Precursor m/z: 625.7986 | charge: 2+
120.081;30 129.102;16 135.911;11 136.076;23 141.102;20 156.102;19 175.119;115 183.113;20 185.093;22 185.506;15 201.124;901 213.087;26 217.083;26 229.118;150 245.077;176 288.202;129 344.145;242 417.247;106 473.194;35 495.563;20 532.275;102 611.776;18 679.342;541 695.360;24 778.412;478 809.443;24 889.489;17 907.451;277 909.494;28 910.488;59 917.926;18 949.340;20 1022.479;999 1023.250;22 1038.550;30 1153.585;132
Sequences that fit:
1) DIDEVFDEIR, 0.99
Modified residues: none | Elemental formula: C54H83N13O21 | Calculated mass: 1249.5826 Da | Precursor error: +0.0 ppm | Explained intensity: 88% | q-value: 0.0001 | Organism: Trichoplusia ni | Order not fixed by the main ion series: D1-I2
Interpreted peaks:
* 120.081 = imm. F
* 175.119 = y1+
* 201.124 = a2+
* 217.083 = int. DE-CO
* 229.118 = b2+
* 245.077 = int. DE
* 288.202 = y2+
* 344.145 = b3+
* 417.247 = y3+
* 473.194 = b4+
* 532.275 = y4+
* 679.342 = y5+
* 778.412 = y6+
* 907.451 = y7+
* 1022.479 = y8+

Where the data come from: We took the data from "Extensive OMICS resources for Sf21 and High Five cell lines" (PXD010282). The study's record names Spodoptera frugiperda and Trichoplusia ni. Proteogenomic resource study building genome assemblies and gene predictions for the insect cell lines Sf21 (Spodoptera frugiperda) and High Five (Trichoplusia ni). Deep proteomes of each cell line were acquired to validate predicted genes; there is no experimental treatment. Sample details: strain: High Five; material: cells; extract: tryptic peptides, high pH reversed-phase prefractionated; method: MaxQuant Andromeda peak list, HCD FTMS. Digestion of the proteins employed trypsin. Where isotope peaks gave a fragment's charge, it was converted to its singly charged m/z.